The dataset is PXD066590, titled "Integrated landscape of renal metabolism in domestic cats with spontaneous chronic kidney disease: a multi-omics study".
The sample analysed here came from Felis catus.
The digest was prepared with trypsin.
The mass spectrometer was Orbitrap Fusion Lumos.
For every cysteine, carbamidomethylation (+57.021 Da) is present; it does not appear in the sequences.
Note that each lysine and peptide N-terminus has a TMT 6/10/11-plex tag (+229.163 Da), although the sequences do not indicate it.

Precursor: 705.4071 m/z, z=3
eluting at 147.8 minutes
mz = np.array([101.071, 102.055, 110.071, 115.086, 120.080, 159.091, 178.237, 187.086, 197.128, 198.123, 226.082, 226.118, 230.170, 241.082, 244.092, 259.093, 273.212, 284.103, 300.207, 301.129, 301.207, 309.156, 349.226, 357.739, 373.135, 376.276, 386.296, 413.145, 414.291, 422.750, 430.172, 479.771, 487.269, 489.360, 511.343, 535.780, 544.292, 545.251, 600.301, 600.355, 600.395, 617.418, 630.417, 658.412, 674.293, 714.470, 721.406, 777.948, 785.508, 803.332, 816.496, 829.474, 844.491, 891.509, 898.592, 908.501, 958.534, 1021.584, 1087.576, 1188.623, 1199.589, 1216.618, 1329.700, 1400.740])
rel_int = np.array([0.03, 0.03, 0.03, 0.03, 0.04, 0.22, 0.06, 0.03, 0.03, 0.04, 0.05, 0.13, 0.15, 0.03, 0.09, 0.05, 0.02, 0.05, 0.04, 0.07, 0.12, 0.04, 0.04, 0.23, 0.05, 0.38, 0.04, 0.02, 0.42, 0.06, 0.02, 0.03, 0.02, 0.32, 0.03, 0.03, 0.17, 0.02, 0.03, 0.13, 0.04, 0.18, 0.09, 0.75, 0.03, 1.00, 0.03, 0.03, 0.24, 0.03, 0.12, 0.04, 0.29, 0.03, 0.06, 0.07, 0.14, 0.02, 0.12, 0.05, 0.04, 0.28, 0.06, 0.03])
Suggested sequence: ALPFWNEEIAPQIK (near certain)
Modifications: only the fixed ones; Chemical formula: C95[13C]8H158N20[15N]2O25; Calculated monoisotopic mass: 2113.1978 Da; Explained intensity: 88%; Protein match: Phosphoglycerate mutase (PGAM2, A0ABI7X650); Protein's organism: Felis catus; Neutral mass: 2113.199 Da; Stretches of unproven order: none
Annotation:
101.071	imm Q
102.055	imm E
120.080	imm F
159.091	imm W
198.123	int PQ-28
226.082	int NE-18
226.118	int PQ
230.170	cleaved tag
241.082	int EE-18
244.092	int NE
259.093	int EE
273.212	a1
301.129	int WN
301.207	b1
349.226	y4-17^2
357.739	y4^2
373.135	int NEE
376.276	y1
386.296	a2
414.291	b2
430.172	int WNE
489.360	y2
511.343	b3
544.292	int LPFW
545.251	int PFWN
600.395	y3-17
617.418	y3
630.417	a4
658.412	b4
674.293	int PFWNE
714.470	y4
785.508	y5
803.332	int PFWNEE
816.496	a5
844.491	b5
898.592	y6
958.534	b6
1087.576	b7
1188.623	a8
1199.589	b8-17
1216.618	b8
1329.700	b9
1400.740	b10